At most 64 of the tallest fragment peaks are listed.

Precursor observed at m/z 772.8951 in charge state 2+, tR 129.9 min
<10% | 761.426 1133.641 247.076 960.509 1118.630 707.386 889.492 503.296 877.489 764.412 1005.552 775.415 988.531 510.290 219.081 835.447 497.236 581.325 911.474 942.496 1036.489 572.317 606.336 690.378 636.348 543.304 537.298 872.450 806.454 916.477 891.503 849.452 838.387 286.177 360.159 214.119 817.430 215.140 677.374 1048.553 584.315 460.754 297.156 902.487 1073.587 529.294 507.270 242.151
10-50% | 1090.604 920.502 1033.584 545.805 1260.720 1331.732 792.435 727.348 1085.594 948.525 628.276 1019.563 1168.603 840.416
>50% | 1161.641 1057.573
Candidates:
  DMIQPAQAEMVLAK | 0.99
Elemental formula: C66H113N17O21S2
Error: +1.2 ppm
Matched intensity: 26%
Cleavages seen: 7 of 13
Measured neutral mass: 1543.776 Da
Order not shown by the fragments: D1-M2, E9-K14
Peak assignments: 219.081 a2+, 247.076 b2+, 297.156 int QPA, 360.159 b3+, 497.236 int PAQAE, 529.294 y10++, 584.315 y11-H2O++, 628.276 int PAQAEM, 690.378 y6+, 761.426 y7+, 838.387 b8-NH3+, 872.450 y8-NH3+, 889.492 y8+, 942.496 y9-H2O+, 960.509 y9+, 1057.573 y10+, 1168.603 y11-NH3+

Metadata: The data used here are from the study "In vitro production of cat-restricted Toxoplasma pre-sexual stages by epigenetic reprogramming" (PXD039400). Species in the dataset: Homo sapiens and Toxoplasma gondii RH. The sample: strain: RH AP2XII-1 mAID / AP2XI-2 mAID; material: infected human foreskin fibroblast cells; genotype: AP2XII-1 and AP2XI-2 conditional double knockdown (auxin-inducible degron); treatment: indole-3-acetic acid (AP2 depletion); time: 48 h; medium: DMEM with 10% fetal bovine serum. The digestion used trypsin. What were the spectra measured on? Q Exactive HF.